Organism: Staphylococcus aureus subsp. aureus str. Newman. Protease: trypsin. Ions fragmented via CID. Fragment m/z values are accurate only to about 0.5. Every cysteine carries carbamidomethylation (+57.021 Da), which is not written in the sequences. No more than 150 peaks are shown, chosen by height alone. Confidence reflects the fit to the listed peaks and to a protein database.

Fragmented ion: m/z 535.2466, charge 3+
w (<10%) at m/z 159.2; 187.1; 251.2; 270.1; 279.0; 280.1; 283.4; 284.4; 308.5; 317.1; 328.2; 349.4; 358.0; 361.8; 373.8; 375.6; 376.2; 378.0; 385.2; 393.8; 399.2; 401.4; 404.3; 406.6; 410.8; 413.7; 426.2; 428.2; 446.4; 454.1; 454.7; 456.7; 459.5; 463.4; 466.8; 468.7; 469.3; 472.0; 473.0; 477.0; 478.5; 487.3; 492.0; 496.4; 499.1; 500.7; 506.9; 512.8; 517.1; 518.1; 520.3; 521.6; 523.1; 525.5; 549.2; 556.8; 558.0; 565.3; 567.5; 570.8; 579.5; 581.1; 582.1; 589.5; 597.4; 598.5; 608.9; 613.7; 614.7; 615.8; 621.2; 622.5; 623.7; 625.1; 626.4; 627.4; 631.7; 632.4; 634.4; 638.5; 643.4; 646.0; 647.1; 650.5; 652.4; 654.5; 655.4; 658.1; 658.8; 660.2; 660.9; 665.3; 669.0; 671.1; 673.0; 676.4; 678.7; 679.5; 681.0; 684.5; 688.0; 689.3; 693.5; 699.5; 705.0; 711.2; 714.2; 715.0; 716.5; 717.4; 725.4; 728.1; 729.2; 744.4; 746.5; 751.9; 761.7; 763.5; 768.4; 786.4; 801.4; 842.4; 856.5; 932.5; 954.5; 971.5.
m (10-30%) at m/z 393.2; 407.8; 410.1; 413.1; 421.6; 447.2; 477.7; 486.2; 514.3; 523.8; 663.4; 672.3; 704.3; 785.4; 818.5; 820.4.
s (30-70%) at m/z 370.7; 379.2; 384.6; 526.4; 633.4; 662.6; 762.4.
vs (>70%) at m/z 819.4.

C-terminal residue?
K = lysine.

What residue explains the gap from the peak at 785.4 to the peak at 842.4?
Gap 57.0: glycine (G), residue mass 57.0.

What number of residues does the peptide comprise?
Number of residues: 13.

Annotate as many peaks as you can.
819.4 is y6 | 633.4 is y4 | 762.4 is y5 | 393.2 is b7^2+ | 672.3 is b6 | 785.4 is b7 | 523.8 is y8^2+ | 410.1 is y6^2+ | 486.2 is b9^2+ | 447.2 is y3 | 421.6 is b8^2+ | 820.4 is y6 isotope | 477.7 is b9-17^2+ or b9-18^2+ | 466.8 is y7^2+ | 579.5 is b10^2+ | 725.4 is b12^2+ | 842.4 is b8 | 971.5 is b9 | 786.4 is b7 isotope | 634.4 is y4 isotope | 159.2 is imm. W | 932.5 is y7 | 763.5 is y5 isotope

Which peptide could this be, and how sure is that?
* AFHSDNLGEWYEK[Label:13C(6)15N(2)], probability 99%

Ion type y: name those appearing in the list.
y3, y4, y5, y6, y7 and y8.

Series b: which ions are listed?
b6, b7, b8, b9, b10 and b12.

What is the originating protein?
Ornithine aminotransferase 2 (rocD2, P60297), residues 78 to 90.

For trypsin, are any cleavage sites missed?
No missed sites.